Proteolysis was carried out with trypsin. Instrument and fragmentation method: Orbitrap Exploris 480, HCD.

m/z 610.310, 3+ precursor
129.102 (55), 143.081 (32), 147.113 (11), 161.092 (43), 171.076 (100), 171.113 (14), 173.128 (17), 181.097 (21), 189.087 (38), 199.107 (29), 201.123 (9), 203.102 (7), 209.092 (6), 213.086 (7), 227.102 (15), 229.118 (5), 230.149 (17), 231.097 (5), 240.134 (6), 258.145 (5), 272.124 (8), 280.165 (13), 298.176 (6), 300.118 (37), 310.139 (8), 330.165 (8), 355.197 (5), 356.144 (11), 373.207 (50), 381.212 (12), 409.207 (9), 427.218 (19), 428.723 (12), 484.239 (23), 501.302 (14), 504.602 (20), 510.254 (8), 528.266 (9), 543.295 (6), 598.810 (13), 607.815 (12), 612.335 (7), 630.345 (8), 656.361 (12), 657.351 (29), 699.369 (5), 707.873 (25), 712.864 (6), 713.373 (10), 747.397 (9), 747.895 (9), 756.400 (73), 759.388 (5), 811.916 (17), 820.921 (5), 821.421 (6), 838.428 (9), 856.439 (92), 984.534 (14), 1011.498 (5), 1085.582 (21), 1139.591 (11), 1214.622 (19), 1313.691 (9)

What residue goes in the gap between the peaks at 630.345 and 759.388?
The match is glutamate (E): gap 129.043, residue mass 129.043.

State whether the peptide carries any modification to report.
No, none to report.

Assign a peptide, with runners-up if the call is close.
STEPTVETKPEEKPEK
Conf.: confident, 99%
Close rivals: -

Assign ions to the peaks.
147.113 y1 | 373.207 y3 | 501.302 y4 | 630.345 y5 | 759.388 y6 | 856.439 y7 | 428.723 y7++ | 984.534 y8 | 1085.582 y9 | 543.295 y9++ | 1214.622 y10 | 607.815 y10++ | 1313.691 y11 | 657.351 y11++ | 707.873 y12++ | 756.400 y13++ | 504.602 y13+++ | 820.921 y14++ | 189.087 b2 | 129.102 y1-H2O | 258.145 y2-H2O | 355.197 y3-H2O | 612.335 y5-H2O | 838.428 y7-H2O | 598.810 y10-H2O++ | 747.397 y13-H2O++ | 811.916 y14-H2O++ | 171.076 b2-H2O | 300.118 b3-H2O | 161.092 a2 | 171.113 internal PT-CO | 173.128 internal TV-CO | 181.097 internal PT-H2O | 199.107 internal PT | 201.123 internal TV | 203.102 internal TE-CO | 209.092 internal EP-H2O | 213.086 internal TE-H2O | 227.102 internal EP | 229.118 internal VE | 230.149 internal TK | 231.097 internal TE | 280.165 internal PTV-H2O | 298.176 internal PTV | 330.165 internal TVE | 356.144 internal PEE | 427.218 internal EPTV | 484.239 internal KPEE | 528.266 internal PTVET | 656.361 internal PTVETK | 747.895 y13-H2O++ M+1 | 821.421 y14++ M+1